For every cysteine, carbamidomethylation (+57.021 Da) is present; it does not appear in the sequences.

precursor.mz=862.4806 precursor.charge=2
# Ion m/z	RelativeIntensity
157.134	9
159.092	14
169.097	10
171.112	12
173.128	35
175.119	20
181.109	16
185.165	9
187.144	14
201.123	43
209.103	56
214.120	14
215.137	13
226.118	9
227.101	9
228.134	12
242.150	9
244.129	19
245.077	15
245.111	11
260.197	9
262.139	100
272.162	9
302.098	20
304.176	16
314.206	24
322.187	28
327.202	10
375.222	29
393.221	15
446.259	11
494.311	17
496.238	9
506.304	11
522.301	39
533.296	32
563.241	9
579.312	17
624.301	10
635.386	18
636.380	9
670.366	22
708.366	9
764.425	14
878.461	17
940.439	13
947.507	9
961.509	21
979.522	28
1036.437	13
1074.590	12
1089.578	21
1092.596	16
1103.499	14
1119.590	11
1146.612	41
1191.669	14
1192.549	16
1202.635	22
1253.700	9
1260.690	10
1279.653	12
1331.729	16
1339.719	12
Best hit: TVLAHLENTIVSALN[+0.9840]K
Certainty: possible, 55%
Interpreted peaks: y2 262.139, internal AH 209.103, b2 201.123, b5 522.301, a2 173.128, y5 533.296, y3 375.222, internal LAH 322.187, b9 979.522, b3 314.206, y12++ 670.366, b9-H2O 961.509, y10 1089.578, y2-H2O 244.129, b6 635.386, b8 878.461, a5 494.311, b10 1092.596, b13-H2O 1331.729, internal AH-CO 181.109, b11 1191.669, b7 764.425, internal TI-CO 187.144, internal TI 215.137, b10-H2O 1074.590, y12 1339.719, y4 446.259, y2-NH3 245.111, b12-H2O 1260.690, internal SAL 272.162

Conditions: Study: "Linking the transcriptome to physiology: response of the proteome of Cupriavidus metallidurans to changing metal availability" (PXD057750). Sample: Cupriavidus metallidurans CH34. Recorded for this sample: medium: Tris-buffered mineral salt medium with sodium gluconate. Proteins were cut into peptides with trypsin. Fragmentation was carried out by HCD, with Orbitrap Exploris 480 as the instrument.